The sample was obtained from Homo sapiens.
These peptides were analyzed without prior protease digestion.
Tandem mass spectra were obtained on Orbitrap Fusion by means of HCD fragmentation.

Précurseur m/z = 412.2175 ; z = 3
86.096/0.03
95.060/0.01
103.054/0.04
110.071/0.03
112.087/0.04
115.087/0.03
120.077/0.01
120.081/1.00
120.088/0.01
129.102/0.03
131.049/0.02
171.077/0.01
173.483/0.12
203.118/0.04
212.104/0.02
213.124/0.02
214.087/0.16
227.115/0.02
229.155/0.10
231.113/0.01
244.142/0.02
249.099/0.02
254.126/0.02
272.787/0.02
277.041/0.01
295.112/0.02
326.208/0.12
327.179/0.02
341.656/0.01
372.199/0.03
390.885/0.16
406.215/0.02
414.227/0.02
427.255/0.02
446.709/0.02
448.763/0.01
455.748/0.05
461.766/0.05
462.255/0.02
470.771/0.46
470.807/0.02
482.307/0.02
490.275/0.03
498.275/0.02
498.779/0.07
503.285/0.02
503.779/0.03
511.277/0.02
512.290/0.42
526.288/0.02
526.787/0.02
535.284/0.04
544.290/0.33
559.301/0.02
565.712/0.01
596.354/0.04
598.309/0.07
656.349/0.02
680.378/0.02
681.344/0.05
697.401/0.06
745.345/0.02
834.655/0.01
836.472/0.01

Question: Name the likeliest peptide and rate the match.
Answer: {"FM(+15.99)SRTNRPPL": 0.99}

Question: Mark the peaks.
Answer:
86.096 Imm-L/I
112.087 Imm-R-NH3
120.081 Imm-F
229.155 y_2
231.113 b_2-CH4SO
244.142 int SR
295.112 b_2
326.208 y_3
372.199 int RTN
390.885 prec-CH4SO^3
406.215 prec-H2O^3
427.255 y_7^2
446.709 b_7-NH3^2
461.766 y_8-H2O^2
462.255 y_8-NH3^2
470.771 y_8^2
482.307 y_4
512.290 y_9-CH4SO^2
535.284 y_9-H2O^2
544.290 y_9^2
596.354 y_5
680.378 y_6-NH3
697.401 y_6
836.472 y_7-NH3

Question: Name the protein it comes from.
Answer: Large ribosomal subunit protein eL18 (RPL18, Q07020), residues 52 to 61.

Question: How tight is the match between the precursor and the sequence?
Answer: We calculate m/z 412.2169, so the error is +1.5 ppm.